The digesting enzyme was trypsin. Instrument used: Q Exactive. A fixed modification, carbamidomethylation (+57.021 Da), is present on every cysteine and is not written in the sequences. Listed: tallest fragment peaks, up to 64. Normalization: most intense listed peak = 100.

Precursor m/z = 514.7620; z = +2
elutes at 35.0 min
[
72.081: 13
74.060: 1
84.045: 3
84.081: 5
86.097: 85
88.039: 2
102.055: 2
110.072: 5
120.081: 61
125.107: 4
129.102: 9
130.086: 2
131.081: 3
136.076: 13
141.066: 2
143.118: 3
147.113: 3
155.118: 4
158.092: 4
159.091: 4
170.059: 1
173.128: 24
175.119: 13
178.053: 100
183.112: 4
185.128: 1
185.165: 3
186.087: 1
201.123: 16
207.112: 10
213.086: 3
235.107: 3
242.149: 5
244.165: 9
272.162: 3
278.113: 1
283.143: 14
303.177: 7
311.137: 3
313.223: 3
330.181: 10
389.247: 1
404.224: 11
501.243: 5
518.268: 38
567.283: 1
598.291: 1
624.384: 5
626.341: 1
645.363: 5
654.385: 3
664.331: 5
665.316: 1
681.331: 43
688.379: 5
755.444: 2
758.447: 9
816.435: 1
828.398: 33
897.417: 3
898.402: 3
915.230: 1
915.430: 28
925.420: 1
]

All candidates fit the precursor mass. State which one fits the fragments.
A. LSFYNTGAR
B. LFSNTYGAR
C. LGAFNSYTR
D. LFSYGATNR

Candidate A. How many b and y ions does each candidate match? 8 for A, 5 for B, 3 for C and 4 for D.

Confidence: very high
Fragment matches: {"74.060": "immonium T", "86.097": "immonium L/I", "120.081": "immonium F", "136.076": "immonium Y", "158.092": "y(1)-NH3", "173.128": "a(2)", "175.119": "y(1)", "183.112": "b(2)-H2O", "201.123": "b(2)", "207.112": "internal SF-CO", "235.107": "internal SF", "278.113": "internal YN", "283.143": "internal FY-CO", "303.177": "y(3)", "311.137": "internal FY", "330.181": "b(3)-H2O", "404.224": "y(4)", "501.243": "y(5)-NH3", "518.268": "y(5)", "681.331": "y(6)", "828.398": "y(7)", "897.417": "y(8)-H2O", "898.402": "y(8)-NH3", "915.430": "y(8)"}